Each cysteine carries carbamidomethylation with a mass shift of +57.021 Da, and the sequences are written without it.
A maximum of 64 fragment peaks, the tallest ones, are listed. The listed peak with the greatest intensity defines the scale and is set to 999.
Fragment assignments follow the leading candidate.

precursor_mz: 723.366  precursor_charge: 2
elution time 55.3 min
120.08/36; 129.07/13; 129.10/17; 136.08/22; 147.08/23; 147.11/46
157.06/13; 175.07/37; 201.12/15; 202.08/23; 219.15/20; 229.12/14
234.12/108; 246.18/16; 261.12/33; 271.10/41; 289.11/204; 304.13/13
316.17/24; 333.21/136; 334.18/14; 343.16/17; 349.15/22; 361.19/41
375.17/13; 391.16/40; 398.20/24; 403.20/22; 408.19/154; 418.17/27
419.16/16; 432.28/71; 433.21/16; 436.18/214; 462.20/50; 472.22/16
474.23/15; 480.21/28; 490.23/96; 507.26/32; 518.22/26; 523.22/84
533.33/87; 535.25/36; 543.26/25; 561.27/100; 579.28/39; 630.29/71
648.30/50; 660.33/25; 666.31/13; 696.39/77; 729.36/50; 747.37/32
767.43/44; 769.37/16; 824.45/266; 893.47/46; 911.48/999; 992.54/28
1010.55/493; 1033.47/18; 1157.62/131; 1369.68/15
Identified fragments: 147.11 (y1), 246.18 (y2), 333.21 (y3), 432.28 (y4), 533.33 (y5), 696.39 (y6), 767.43 (y7), 824.45 (y8), 911.48 (y9), 1010.55 (y10), 1157.62 (y11), 175.07 (b2), 289.11 (b3), 436.18 (b4), 535.25 (b5), 129.10 (y1-H2O), 893.47 (y9-H2O), 992.54 (y10-H2O), 157.06 (b2-H2O), 271.10 (b3-H2O), 418.17 (b4-H2O), 419.16 (b4-NH3), 518.22 (b5-NH3), 147.08 (a2), 261.12 (a3), 408.19 (a4), 507.26 (a5), 129.07 (internal GA), 201.12 (internal TV), 202.08 (internal SN), 316.17 (internal FVS-H2O), 334.18 (internal FVS), 349.15 (internal SNF), 361.19 (internal NFV), 120.08 (imm. F), 136.08 (imm. Y)
Assignment: SSNFVSGAYTVSVK
Match probability: 0.99
Molecular formula: C64H100N16O22 | Monoisotopic mass: 1444.7198 Da | Backbone bonds with an ion: 12 of 13 | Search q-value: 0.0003

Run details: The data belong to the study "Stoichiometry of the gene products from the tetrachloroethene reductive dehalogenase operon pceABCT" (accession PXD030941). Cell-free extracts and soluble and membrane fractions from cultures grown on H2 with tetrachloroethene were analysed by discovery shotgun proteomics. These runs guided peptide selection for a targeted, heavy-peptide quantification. Proteins were cut into peptides with trypsin. For these measurements the instrument was Orbitrap Exploris 480.